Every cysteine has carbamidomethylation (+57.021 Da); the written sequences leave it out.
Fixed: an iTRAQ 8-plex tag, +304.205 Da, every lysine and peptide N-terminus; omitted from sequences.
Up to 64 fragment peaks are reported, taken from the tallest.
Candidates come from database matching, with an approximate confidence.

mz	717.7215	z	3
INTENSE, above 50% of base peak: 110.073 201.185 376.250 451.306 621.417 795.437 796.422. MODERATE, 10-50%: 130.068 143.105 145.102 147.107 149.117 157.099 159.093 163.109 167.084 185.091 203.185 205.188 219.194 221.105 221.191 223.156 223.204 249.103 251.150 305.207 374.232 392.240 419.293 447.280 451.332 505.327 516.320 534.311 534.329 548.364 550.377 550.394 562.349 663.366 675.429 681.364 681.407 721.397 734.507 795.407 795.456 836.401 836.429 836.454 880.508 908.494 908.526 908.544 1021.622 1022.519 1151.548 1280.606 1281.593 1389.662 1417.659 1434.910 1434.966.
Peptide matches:
1. SLTN[+0.9840]DWEEHLAVK (almost certain, 98%)
Chemical formula: C82[13C]14H151N23[15N]2O30
Mass error: -2.0 ppm
Matched intensity: 22%
Bond coverage: 10 of 12
Observed mass: 2150.143 Da
Order not fixed by the main ion series: T3-N4, V12-K13
Assigned peaks:
H immonium 110.073
W immonium 159.093
b1+ 392.240
b2+ 505.327
y2+ 550.394
y3+ 621.417
b4+ 721.397
y4+ 734.507
b5+ 836.429
b6+ 1022.519
b7+ 1151.548
b8+ 1280.606
a9+ 1389.662
b9+ 1417.659

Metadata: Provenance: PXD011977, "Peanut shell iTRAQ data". Sample organism: Arachis hypogaea. Experimental condition: run type: fraction series; material: shell; extract: high-pH reversed-phase peptide fraction; itraq channels: mixed treatment conditions. The protease used was trypsin. The peptides were measured on TripleTOF 5600.